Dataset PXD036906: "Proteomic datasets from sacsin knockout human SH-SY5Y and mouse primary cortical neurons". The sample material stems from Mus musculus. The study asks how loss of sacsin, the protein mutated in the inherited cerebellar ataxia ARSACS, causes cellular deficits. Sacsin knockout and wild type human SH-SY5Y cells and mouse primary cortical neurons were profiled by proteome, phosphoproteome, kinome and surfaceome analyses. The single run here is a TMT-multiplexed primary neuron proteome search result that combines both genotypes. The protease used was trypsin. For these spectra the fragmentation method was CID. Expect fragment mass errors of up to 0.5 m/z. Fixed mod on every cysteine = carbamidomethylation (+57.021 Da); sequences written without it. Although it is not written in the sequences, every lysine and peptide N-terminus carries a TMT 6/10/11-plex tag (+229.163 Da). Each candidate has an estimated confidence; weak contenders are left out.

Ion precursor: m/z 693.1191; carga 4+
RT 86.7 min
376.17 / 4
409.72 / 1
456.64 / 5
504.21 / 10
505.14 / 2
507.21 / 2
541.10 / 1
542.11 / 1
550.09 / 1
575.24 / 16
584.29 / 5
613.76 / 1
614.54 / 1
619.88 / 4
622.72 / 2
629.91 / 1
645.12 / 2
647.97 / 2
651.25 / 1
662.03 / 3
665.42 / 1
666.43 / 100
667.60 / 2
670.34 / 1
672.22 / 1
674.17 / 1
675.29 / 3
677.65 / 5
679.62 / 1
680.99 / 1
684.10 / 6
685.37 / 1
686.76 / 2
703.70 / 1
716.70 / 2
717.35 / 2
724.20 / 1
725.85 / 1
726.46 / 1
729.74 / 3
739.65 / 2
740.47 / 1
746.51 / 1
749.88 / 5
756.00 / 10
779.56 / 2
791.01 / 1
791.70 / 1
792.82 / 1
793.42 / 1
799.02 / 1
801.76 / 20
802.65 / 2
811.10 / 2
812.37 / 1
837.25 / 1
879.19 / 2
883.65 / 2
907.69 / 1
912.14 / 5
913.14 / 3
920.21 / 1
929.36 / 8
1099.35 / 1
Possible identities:
#1 YAPSYTPSAPMDTNLLSNIQK, probability 0.90
Modified residues: only the fixed ones
Elemental formula: C118[13C]8H199N27[15N]2O38S
Calculated monoisotopic mass: 2768.4461 Da
Mass error: +0.4 ppm
Backbone bonds with an ion: 6 of 20
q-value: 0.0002
Protein: Vacuolar protein sorting-associated protein 51 homolog (Vps51, Q3UVL4)
Fragment assignments:
376.17 y1
504.21 y2
505.14 y2 13C
575.24 b9-H2O++
756.00 b12++
801.76 y12++
811.10 b5
912.14 b6
913.14 b6 13C
929.36 y15++